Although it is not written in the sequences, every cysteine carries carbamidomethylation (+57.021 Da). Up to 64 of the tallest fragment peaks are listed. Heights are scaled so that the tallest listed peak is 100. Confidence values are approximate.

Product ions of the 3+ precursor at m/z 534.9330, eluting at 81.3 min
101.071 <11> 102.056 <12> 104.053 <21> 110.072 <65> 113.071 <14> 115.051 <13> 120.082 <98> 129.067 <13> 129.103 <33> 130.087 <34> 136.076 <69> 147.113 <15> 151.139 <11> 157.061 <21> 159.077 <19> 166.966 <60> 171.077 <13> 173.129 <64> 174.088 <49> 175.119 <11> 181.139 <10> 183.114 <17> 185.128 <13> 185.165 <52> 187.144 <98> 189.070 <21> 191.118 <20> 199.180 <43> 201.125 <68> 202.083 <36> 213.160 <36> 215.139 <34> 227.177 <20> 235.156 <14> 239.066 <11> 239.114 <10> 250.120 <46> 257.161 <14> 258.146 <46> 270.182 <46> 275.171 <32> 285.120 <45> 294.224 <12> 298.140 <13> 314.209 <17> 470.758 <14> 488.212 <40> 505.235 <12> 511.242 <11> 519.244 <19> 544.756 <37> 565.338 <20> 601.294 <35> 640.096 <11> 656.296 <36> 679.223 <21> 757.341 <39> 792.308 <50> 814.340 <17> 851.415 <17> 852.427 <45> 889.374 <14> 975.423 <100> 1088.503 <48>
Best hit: NSTVLLSMTHEDQK, probability 99%
Modifications: none
Chemical formula: C66H111N19O25S
Monoisotopic mass: 1601.7719 Da
Mass error: +3.3 ppm
Cleavages seen: 9 of 13
Measured neutral mass: 1601.777 Da
Stretches of unproven order: N1-S2, T3-V4, S7-M8, E11-D12
Peaks accounted for: immonium Q = 101.071 | immonium E = 102.056 | immonium M = 104.053 | immonium H = 110.072 | y1-H2O = 129.103 | y1-NH3 = 130.087 | y1 = 147.113 | a2 = 174.088 | b2 = 202.083 | y2-H2O = 257.161 | y2-NH3 = 258.146 | y2 = 275.171 | b3-H2O = 285.120 | internal-TVL = 314.209 | y8(2+) = 488.212 | y4 = 519.244 | y9(2+) = 544.756 | y10(2+) = 601.294 | y5 = 656.296 | y6 = 757.341 | y8 = 975.423 | y9 = 1088.503

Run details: Sample origin: Homo sapiens. Proteolysis was carried out with trypsin. Acquired with HCD fragmentation.